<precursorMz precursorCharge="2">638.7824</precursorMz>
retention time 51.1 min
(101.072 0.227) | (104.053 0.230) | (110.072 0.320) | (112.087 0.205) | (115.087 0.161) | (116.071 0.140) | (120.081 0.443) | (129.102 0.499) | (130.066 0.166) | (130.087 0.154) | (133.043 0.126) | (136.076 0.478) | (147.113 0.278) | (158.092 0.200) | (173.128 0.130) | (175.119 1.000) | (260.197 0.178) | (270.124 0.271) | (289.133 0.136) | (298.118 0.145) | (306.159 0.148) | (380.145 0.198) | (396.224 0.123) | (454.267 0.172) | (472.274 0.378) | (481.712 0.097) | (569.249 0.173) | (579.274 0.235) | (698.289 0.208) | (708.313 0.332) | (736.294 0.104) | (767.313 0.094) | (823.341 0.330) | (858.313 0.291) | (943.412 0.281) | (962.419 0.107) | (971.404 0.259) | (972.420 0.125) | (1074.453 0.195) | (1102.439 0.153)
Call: [Gln->pyro-Glu]-QWRDEC[Carbamidomethyl]LMR
Est. probability: 99%
Chemical formula: C53H81N17O16S2; Calculated mass: 1275.5489 Da; Explained intensity: 56%; Bonds covered: 7 of 8; Protein: Lambda-crystallin homolog (CRYL1, Q9Y2S2); Location: 300-308; Organism: Homo sapiens
Fragment ions: {"101.072": "imm(Q)", "104.053": "imm(M)", "112.087": "imm(R-17)", "133.043": "imm(C(cam))", "158.092": "y1-17", "175.119": "y1", "270.124": "a2", "289.133": "y2-17", "298.118": "b2", "306.159": "y2", "481.712": "y7-17^2", "569.249": "b4", "579.274": "y4", "698.289": "b5", "708.313": "y5", "823.341": "y6", "858.313": "b6", "943.412": "a7", "962.419": "y7-17", "971.404": "b7", "1074.453": "a8", "1102.439": "b8"}

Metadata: Sample organism: Homo sapiens. Protease used: trypsin. Fragmentation by HCD.